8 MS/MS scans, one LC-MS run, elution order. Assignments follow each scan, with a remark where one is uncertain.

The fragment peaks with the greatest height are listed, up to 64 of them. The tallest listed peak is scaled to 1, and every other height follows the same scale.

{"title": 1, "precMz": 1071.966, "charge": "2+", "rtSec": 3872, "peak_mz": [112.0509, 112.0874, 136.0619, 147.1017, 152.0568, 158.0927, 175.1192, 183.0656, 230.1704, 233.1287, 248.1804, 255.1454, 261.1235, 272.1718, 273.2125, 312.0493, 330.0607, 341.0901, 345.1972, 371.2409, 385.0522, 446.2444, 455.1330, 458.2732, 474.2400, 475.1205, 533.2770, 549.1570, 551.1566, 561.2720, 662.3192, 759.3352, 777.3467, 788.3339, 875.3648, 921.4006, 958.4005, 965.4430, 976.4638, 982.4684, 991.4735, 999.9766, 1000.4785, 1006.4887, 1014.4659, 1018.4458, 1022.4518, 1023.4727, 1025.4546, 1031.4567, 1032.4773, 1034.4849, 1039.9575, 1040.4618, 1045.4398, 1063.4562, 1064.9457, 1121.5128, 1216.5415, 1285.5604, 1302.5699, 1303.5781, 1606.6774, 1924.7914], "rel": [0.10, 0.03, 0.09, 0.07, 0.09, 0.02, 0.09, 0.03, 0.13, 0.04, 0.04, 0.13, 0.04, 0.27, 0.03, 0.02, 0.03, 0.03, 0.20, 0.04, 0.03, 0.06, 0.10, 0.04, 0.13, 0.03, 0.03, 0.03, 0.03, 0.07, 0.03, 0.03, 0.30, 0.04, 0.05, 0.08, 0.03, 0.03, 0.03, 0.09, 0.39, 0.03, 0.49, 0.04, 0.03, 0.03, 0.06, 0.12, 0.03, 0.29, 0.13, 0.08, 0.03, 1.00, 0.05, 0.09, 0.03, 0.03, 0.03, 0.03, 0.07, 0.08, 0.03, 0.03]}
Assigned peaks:
R-NH3 immonium	112.0874
y1-NH3	158.0927
y1	175.1192
whole tag	230.1704
y2-NH3	255.1454
y2	272.1718
b1	345.1972
y3	371.2409
a2	446.2444
y4	458.2732
b2	474.2400
a3	533.2770
b3	561.2720
b4	662.3192
b5-H2O	759.3352
b5	777.3467
y6	788.3339
y7	875.3648
b7	921.4006
y8-CH4SO	958.4005
a8	1006.4887
b8	1034.4849
parent-CH4SO++	1039.9575
y9-CH4SO	1045.4398
b9	1121.5128
y12-CH4SO	1302.5699
y12-CH4SO isotope	1303.5781
Peptide call: (+229.16)-DESTDSGLSM(+15.99)SSY(+79.97)SVPR (fairly confident)
Mods: a TMT 6/10/11-plex tag on the N-terminus, oxidation on M10 and phosphorylation on Y13 | Calculated monoisotopic mass: 2141.9027 Da | Source protein: Transcriptional coactivator YAP1 (YAP1, P46937) | Species: Homo sapiens | Residues whose order the peaks leave open: S6-G7, S12-Y13

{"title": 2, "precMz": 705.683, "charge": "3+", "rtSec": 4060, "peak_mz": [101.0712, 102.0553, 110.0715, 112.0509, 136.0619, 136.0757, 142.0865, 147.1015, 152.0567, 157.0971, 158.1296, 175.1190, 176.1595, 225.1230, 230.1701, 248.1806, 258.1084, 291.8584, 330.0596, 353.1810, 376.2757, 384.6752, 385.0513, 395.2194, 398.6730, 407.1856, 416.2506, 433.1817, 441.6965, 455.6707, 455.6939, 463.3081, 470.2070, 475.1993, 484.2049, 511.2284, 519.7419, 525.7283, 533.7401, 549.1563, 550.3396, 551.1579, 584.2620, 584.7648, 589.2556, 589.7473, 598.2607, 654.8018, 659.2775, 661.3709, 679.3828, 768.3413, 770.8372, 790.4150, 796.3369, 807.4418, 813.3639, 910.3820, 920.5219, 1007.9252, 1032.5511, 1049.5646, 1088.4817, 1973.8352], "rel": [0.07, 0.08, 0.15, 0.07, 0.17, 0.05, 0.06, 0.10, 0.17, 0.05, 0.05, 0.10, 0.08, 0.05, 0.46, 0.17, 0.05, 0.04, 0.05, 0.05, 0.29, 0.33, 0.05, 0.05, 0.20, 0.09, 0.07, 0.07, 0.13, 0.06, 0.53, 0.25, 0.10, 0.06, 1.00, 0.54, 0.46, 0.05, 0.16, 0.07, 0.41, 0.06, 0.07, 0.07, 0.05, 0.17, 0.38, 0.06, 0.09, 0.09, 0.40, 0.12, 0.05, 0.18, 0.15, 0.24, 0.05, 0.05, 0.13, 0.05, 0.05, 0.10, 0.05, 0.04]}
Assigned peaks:
Q immonium	101.0712
E immonium	102.0553
H immonium	110.0715
Y immonium	136.0757
internal GV	157.0971
whole tag	230.1701
internal QE	258.1084
y1	376.2757
y5-H2O++	395.2194
b3++	398.6730
b1	416.2506
b4++	455.6939
y2	463.3081
b5-H2O++	475.1993
b5++	484.2049
b6++	533.7401
y3	550.3396
b7-H2O++	589.2556
b7-NH3++	589.7473
b7++	598.2607
b8++	654.8018
b2	659.2775
y4-H2O	661.3709
y4	679.3828
a3	768.3413
y5-NH3	790.4150
b3	796.3369
y5	807.4418
b4	910.3820
y6	920.5219
y7	1049.5646
Peptide call: (+229.16)-WY(+79.97)HNGVELQESSK(+229.16) (confident)
Mods: a TMT 6/10/11-plex tag on the N-terminus, phosphorylation on Y2 and a TMT 6/10/11-plex tag on K13 | Calculated monoisotopic mass: 2114.0240 Da | Source protein: Titin (TTN, Q8WZ42) | Species: Homo sapiens | Residues whose order the peaks leave open: none

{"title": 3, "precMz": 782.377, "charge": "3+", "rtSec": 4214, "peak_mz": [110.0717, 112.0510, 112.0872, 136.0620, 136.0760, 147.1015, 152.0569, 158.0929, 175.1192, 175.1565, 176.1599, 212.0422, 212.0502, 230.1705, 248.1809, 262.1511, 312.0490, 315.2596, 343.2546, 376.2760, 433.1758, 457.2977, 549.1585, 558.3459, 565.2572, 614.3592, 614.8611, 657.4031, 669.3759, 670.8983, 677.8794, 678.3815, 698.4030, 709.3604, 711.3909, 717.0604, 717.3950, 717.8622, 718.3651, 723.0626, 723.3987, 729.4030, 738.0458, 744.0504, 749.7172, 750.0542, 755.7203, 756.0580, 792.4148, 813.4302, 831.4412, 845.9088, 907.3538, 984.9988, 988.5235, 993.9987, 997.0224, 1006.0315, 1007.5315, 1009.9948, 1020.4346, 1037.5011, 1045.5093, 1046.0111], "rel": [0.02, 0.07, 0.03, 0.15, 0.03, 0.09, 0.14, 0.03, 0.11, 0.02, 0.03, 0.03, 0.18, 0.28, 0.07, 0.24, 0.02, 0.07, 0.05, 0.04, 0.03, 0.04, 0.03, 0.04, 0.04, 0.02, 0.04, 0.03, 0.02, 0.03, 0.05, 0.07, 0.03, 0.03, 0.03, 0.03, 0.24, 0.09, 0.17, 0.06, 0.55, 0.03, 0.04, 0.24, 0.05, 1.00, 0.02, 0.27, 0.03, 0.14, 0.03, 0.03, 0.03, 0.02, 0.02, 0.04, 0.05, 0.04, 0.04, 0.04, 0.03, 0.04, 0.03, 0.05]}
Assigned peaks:
R-NH3 immonium	112.0872
Y immonium	136.0760
y1-NH3	158.0929
y1	175.1192
whole tag	230.1705
y2	262.1511
a1	315.2596
b1	343.2546
b2	457.2977
b3	558.3459
y5	565.2572
b8-H3PO4++	614.3592
b9-H3PO4++	670.8983
b5-H3PO4	698.4030
y10++	717.8622
parent-H3PO4+++	749.7172
b10-H3PO4++	792.4148
b6-H3PO4	813.4302
y7	907.3538
y8	1020.4346
Peptide call: (+229.16)-INTAS(+79.97)DGK(+229.16)LY(+79.97)VSSESR (fairly confident)
Mods: a TMT 6/10/11-plex tag on the N-terminus, phosphorylation on S5, a TMT 6/10/11-plex tag on K8 and phosphorylation on Y10 | Calculated monoisotopic mass: 2344.1119 Da | Source protein: Tyrosine-protein kinase ABL1 (ABL1, P00519) | Species: Homo sapiens | Residues whose order the peaks leave open: A4-D6, G7-K8, Y10-V11, S12-E14

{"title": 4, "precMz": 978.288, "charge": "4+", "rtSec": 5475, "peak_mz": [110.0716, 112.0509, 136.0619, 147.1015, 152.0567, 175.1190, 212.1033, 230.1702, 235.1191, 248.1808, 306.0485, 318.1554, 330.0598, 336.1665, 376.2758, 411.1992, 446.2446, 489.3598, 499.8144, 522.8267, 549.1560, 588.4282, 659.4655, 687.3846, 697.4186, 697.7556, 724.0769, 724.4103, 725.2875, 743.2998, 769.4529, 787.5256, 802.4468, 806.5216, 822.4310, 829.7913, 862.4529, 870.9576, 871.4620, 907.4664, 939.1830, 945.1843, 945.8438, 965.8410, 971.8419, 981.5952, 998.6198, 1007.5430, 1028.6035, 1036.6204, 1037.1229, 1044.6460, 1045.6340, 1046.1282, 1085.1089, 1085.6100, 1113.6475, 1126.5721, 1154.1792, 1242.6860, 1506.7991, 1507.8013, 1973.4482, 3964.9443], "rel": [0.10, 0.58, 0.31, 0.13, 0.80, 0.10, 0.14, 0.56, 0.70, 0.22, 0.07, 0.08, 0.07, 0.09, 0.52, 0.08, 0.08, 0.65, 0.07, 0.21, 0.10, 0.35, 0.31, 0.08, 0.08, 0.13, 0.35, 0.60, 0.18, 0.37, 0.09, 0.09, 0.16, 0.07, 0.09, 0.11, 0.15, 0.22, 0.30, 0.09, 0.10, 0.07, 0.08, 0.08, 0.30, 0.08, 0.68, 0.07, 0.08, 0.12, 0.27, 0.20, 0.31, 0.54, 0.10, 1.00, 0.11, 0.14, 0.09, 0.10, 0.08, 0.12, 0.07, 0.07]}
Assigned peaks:
H immonium	110.0716
whole tag	230.1702
internal PHT-H2O	318.1554
internal PHT	336.1665
y1	376.2758
internal PNQA	411.1992
b2	446.2446
y2	489.3598
y7++	499.8144
b5++	522.8267
y3	588.4282
y4	659.4655
b4	687.3846
b12+++	724.0769
b12+++ isotope	724.4103
internal PHTYED	743.2998
y5	787.5256
b8++	806.5216
y12++	822.4310
y13-NH3++	862.4529
y13++	870.9576
y13++ isotope	871.4620
y7-NH3	981.5952
y7	998.6198
b5	1044.6460
b12++	1085.6100
y8	1113.6475
y9	1242.6860
y11	1506.7991
y11 isotope	1507.8013
Peptide call: (+229.16)-SEQLK(+229.16)PLK(+229.16)TY(+79.97)VDPHTYEDPNQAVLK(+229.16) (tentative) or (+229.16)-SEQLK(+229.16)PLK(+229.16)T(+79.97)YVDPHTYEDPNQAVLK(+229.16) (doubtful)
Same sequence; the site is what is uncertain.
Source protein: Ephrin type-A receptor 2 (EPHA2, P29317) | Species: Homo sapiens

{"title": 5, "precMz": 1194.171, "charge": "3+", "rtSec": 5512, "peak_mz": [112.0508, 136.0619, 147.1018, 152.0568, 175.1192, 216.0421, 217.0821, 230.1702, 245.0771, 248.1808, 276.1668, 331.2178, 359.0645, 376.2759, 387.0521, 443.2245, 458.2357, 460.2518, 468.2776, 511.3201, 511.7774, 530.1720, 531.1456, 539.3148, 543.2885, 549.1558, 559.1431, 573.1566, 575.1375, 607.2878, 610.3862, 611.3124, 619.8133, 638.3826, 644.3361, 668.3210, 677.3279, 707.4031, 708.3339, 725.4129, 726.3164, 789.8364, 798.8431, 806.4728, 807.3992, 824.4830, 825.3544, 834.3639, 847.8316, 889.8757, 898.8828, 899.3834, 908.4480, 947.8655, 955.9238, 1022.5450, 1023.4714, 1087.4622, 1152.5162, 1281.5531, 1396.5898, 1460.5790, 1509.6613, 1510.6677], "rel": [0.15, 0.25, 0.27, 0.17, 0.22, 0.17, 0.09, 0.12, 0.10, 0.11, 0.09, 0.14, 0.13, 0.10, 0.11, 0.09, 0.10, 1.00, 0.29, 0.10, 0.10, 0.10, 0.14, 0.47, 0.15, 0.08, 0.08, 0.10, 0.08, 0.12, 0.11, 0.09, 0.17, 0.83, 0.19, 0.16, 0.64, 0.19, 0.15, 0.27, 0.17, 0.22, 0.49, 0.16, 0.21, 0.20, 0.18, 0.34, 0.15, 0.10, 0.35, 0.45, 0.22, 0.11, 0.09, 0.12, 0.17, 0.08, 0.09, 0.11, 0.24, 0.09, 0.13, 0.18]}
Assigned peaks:
y1	175.1192
Y(ph) immonium	216.0421
internal TD	217.0821
whole tag	230.1702
internal DE	245.0771
y2	276.1668
b1	331.2178
internal DY(+79.97)	359.0645
y4-NH3	443.2245
y4	460.2518
b2	468.2776
a3	511.3201
b8-H3PO4++	511.7774
b3	539.3148
y5-CH4SO	543.2885
internal DY(+79.97)AE	559.1431
internal TDDY(+79.97)	575.1375
y5	607.2878
a4	610.3862
b10-H3PO4++	619.8133
b4	638.3826
y6-CH4SO	644.3361
b11-H3PO4++	677.3279
b5-H2O	707.4031
y6	708.3339
b5	725.4129
b11++	726.3164
b12-H3PO4++	798.8431
b6-H2O	806.4728
y7-CH4SO	807.3992
b6	824.4830
b13-H3PO4++	834.3639
b12++	847.8316
b14-H3PO4++	898.8828
b14-H3PO4++ isotope	899.3834
y8-CH4SO	908.4480
b14++	947.8655
b8-H3PO4	1022.5450
y9-CH4SO	1023.4714
y10-CH4SO	1152.5162
y11-CH4SO	1281.5531
y12-CH4SO	1396.5898
y12	1460.5790
y13-CH4SO	1509.6613
y13-CH4SO isotope	1510.6677
Peptide call: (+229.16)-THAVSVS(+79.97)ETDDY(+79.97)AEIIDEEDTYTM(+15.99)PSTR (fairly confident)
Mods: a TMT 6/10/11-plex tag on the N-terminus, phosphorylation on S7, phosphorylation on Y12 and oxidation on M24 | Calculated monoisotopic mass: 3579.4728 Da | Source protein: Focal adhesion kinase 1 (PTK2, Q05397) | Species: Homo sapiens | Residues whose order the peaks leave open: S7-D11, A13-E14, D17-Y22, P25-S26

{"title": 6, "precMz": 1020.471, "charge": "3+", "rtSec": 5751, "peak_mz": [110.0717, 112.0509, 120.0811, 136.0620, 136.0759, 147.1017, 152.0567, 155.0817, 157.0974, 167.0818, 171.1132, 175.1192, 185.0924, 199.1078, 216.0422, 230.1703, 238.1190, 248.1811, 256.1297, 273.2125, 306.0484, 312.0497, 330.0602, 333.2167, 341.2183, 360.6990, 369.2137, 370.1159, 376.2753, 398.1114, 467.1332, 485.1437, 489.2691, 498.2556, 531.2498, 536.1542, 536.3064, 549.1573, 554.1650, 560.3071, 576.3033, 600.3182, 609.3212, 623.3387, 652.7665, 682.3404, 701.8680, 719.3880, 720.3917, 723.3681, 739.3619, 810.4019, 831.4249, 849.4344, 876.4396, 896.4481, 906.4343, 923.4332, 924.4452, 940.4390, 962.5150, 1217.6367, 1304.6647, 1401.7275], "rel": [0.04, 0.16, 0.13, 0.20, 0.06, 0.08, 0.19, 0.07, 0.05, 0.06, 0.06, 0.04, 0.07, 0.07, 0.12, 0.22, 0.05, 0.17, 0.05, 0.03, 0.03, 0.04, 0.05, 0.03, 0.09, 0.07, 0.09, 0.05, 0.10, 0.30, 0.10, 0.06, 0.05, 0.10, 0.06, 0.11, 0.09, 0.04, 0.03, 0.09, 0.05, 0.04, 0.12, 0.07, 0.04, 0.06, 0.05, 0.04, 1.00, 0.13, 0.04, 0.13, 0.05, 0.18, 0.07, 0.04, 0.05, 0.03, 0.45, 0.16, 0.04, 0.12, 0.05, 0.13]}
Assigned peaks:
F immonium	120.0811
Y immonium	136.0759
internal PS-CO	157.0974
internal PS-H2O	167.0818
internal GL	171.1132
internal PS	185.0924
internal PT	199.1078
Y(ph) immonium	216.0422
whole tag	230.1703
internal PTG-H2O	238.1190
internal PTG	256.1297
a1	333.2167
y4++	360.6990
internal PTGL	369.2137
y1	376.2753
b2	489.2691
internal PTGLE	498.2556
y2	536.3064
b3	560.3071
y9-H2O++	600.3182
y9++	609.3212
y3	623.3387
y4	720.3917
b4	723.3681
b5	810.4019
y5-H2O	831.4249
y5	849.4344
a6	896.4481
b6-H2O	906.4343
b6	924.4452
y6	962.5150
y9	1217.6367
y10	1304.6647
y11	1401.7275
Peptide call: (+229.16)-MQAYSNP(+15.99)GY(+79.97)SSFPSPTGLEPSC(+57.02)K(+229.16) (confident)
Mods: a TMT 6/10/11-plex tag on the N-terminus, oxidation on P7, phosphorylation on Y9, carbamidomethylation on C22 and a TMT 6/10/11-plex tag on K23 | Calculated monoisotopic mass: 3058.3859 Da | Source protein: E3 ubiquitin-protein ligase rififylin (RFFL, Q8WZ73) | Species: Homo sapiens | Residues whose order the peaks leave open: M1-Q2, P7-F12, P15-G17

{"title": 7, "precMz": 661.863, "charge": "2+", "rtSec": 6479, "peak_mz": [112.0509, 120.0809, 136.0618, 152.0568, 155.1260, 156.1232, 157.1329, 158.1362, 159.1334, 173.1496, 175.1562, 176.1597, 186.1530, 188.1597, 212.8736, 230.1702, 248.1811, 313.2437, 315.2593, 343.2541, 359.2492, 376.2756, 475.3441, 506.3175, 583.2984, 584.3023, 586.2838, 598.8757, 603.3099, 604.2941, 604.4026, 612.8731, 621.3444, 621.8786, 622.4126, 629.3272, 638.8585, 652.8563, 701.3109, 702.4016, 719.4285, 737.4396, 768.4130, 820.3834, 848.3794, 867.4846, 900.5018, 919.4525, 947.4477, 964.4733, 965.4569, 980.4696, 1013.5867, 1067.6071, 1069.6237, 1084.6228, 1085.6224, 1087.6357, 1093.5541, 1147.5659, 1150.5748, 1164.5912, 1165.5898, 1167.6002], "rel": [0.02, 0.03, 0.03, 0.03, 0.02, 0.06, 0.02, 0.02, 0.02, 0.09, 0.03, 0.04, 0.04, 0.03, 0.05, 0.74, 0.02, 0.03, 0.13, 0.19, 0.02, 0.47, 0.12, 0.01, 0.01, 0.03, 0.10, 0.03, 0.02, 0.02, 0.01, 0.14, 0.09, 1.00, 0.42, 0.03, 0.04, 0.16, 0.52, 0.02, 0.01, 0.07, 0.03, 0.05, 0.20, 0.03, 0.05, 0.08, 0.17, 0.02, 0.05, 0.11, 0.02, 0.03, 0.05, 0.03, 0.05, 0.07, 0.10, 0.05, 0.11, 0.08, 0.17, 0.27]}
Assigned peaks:
whole tag	230.1702
y1-NH3	359.2492
y1	376.2756
y2	475.3441
b4-H2O	586.2838
b4	604.2941
parent-H2O++	652.8563
y4-NH3	702.4016
y4	719.4285
a6	820.3834
b6	848.3794
a7	919.4525
b7	947.4477
Peptide call: (+229.16)-DGMAPM(+15.99)VK(+229.16) (fairly confident)
Mods: a TMT 6/10/11-plex tag on the N-terminus, oxidation on M6 and a TMT 6/10/11-plex tag on K8 | Calculated monoisotopic mass: 1321.7140 Da | Source protein: Cytosolic carboxypeptidase 6 (AGBL4, Q5VU57) | Species: Homo sapiens | Residues whose order the peaks leave open: D1-A4, P5-M6

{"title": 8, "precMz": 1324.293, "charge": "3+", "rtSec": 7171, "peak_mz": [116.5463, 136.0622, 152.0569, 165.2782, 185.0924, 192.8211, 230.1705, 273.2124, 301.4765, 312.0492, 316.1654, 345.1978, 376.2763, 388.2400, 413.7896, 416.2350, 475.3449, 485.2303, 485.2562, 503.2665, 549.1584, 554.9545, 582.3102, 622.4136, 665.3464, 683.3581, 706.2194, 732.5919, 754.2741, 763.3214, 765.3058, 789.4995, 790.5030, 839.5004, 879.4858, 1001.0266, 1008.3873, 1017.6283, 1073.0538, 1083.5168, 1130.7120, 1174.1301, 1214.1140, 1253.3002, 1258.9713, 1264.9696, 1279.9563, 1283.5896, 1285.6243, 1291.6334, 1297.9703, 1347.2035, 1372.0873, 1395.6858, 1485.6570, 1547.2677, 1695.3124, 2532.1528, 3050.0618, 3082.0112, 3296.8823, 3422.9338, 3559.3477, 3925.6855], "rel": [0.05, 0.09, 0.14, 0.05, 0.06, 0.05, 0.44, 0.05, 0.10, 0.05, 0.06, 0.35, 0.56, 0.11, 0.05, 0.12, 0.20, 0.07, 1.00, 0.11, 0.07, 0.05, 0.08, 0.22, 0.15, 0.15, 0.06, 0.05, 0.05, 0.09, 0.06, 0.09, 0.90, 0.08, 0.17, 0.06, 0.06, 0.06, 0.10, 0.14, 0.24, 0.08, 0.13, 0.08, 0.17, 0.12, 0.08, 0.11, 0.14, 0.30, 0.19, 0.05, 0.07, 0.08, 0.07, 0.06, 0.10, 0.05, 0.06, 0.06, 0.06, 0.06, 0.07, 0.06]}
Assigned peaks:
internal PS	185.0924
whole tag	230.1705
internal PAF	316.1654
b1	345.1978
y1	376.2763
a2	388.2400
b2	416.2350
y2	475.3449
b3-H3PO4	485.2562
b4-H3PO4	582.3102
y3	622.4136
b5-H3PO4	683.3581
b5-H2O	763.3214
y5	790.5030
y12++	879.4858
y15++	1001.0266
y7	1017.6283
y17++	1073.0538
b9-H3PO4	1083.5168
y8	1130.7120
y20++	1214.1140
b11-H3PO4	1283.5896
parent-H3PO4+++	1291.6334
b24-H3PO4++	1372.0873
y23++	1395.6858
b26-H3PO4++	1485.6570
Peptide call: (+229.16)-DAS(+79.97)PTPSTDAEYPANGSGADRIY(+79.97)DLNIPAFVK(+229.16) (tentative) or (+229.16)-DASPT(+79.97)PSTDAEYPANGSGADRIY(+79.97)DLNIPAFVK(+229.16) (tentative)
Same sequence; the site is what is uncertain.
Source protein: Cytoplasmic protein NCK2 (NCK2, O43639) | Species: Homo sapiens

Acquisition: Taxonomy: Homo sapiens. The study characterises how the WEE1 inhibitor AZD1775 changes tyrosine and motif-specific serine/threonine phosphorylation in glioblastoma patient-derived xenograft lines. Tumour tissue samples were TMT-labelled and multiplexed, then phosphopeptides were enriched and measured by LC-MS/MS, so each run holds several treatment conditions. Sample details: strain: patient-derived xenograft line GBM22; material: glioblastoma xenograft tumour tissue; health: glioblastoma; method: TMT6plex labelling. Digested with trypsin. Note that fragmentation was by HCD.